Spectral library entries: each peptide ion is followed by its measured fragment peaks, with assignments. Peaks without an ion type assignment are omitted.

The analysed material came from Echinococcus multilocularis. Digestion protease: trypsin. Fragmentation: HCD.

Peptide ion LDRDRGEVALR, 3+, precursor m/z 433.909
<pre>
- 102.0553 35 "Imm-E"
- 112.0870 16 "Imm-R-NH3"
- 158.0921 22 "y(1)-NH3"
- 175.1187 100 "y(1)"
- 201.1223 36 "a(2)"
- 211.1079 14 "b(2)-H2O"
- 357.8712 45 "y(9)+++"
- 359.2388 16 "y(3)"
- 400.7445 15 "y(7)++"
- 421.7082 21 "b(7)++"
- 458.2510 15 "y(8)++"
- 458.3129 11 "y(4)"
- 471.2459 16 "b(8)++"
- 506.7609 27 "b(9)++"
- 585.3066 40 "y(10)-NH3++"
</pre>
Reliability: almost certain, 99%

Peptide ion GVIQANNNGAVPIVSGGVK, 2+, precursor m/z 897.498
<pre>
- 129.1023 13 "a(2)"
- 130.0867 4 "y(1)-NH3"
- 147.1129 9 "y(1)"
- 157.0974 6 "b(2)"
- 183.1493 3 "internal-PI-CO"
- 186.0881 2 "internal-AN"
- 200.1035 4 "internal-QA"
- 211.1442 6 "internal-PI"
- 228.1340 4 "internal-GAV"
- 229.0929 2 "internal-NN"
- 242.1496 24 "internal-IQ"
- 270.1808 10 "b(3)"
- 301.1502 4 "internal-VSGG"
- 303.2018 4 "y(3)"
- 310.2133 6 "internal-VPI"
- 313.1869 3 "internal-IQA"
- 314.1452 2 "internal-QAN"
- 341.2178 3 "internal-VIQ"
- 360.2239 10 "y(4)"
- 398.2425 3 "b(4)"
- 447.2560 31 "y(5)"
- 469.2759 4 "b(5)"
- 511.2883 5 "internal-PIVSGG"
- 546.3239 18 "y(6)"
- 659.4037 2 "y(7)"
- 738.4418 3 "y(8)-H2O"
- 756.4606 100 "y(8)"
- 794.3780 3 "b(8)-NH3"
- 855.5338 15 "y(9)"
- 922.4454 3 "b(10)-NH3"
- 926.5717 5 "y(10)"
- 983.5908 17 "y(11)"
- 1080.5924 2 "y(12)-NH3"
- 1097.6376 8 "y(12)"
- 1211.6847 5 "y(13)"
- 1308.6741 3 "y(14)-NH3"
- 1325.7256 7 "y(14)"
- 1396.7450 7 "y(15)"
</pre>
Reliability: almost certain, 99%

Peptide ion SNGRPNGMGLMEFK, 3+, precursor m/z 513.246
<pre>
- 120.0810 54 "Imm-F"
- 129.1022 100 "y(1)-H2O"
- 129.1130 6 "Imm-R"
- 130.0865 32 "y(1)-NH3"
- 147.1127 48 "y(1)"
- 185.0562 9 "b(2)-NH3"
- 202.0820 10 "b(2)"
- 276.1698 9 "y(2)-H2O"
- 294.1808 75 "y(2)"
- 302.1542 7 "internal-MGL"
- 405.2126 22 "y(3)-H2O"
- 423.2231 7 "y(3)"
- 431.1932 8 "internal-GLME"
- 554.2629 22 "y(4)"
- 655.3223 10 "a(7)"
- 666.2943 21 "b(7)-NH3"
- 668.8295 8 "y(12)++"
- 683.3191 17 "b(7)"
- 724.3673 33 "y(6)"
</pre>
Reliability: almost certain, 99%

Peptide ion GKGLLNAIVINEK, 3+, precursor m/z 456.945
<pre>
- 129.1023 65 "y(1)-H2O"
- 130.0866 22 "y(1)-NH3"
- 143.1178 45 "internal-GL-CO"
- 147.1126 39 "y(1)"
- 157.1337 18 "internal-AI-CO"
- 171.1127 15 "internal-GL"
- 185.1290 6 "internal-AI"
- 185.1650 36 "internal-IV-CO"
- 186.0875 13 "internal-NA"
- 186.1231 14 "b(2)"
- 213.1602 20 "internal-IV"
- 216.0981 9 "internal-NE-CO"
- 226.0822 7 "internal-NE-H2O"
- 228.1338 23 "internal-LN"
- 244.0921 17 "internal-NE"
- 258.1447 33 "y(2)-H2O"
- 276.1549 21 "y(2)"
- 284.1969 9 "internal-GLL"
- 299.1723 7 "internal-LNA"
- 327.2032 19 "internal-VIN"
- 356.2296 11 "b(4)"
- 357.1772 7 "internal-INE"
- 372.1882 10 "y(3)-H2O"
- 373.1711 29 "y(3)-NH3"
- 390.1982 66 "y(3)"
- 469.3104 12 "b(5)"
- 503.2827 58 "y(4)"
- 547.3430 7 "b(11)++"
- 566.3303 9 "b(6)-NH3"
- 583.3556 17 "b(6)"
- 602.3506 100 "y(5)"
- 636.3860 7 "b(7)-H2O"
- 654.3922 36 "b(7)"
- 715.4385 16 "y(6)"
- 767.4818 7 "b(8)"
</pre>
Reliability: almost certain, 99%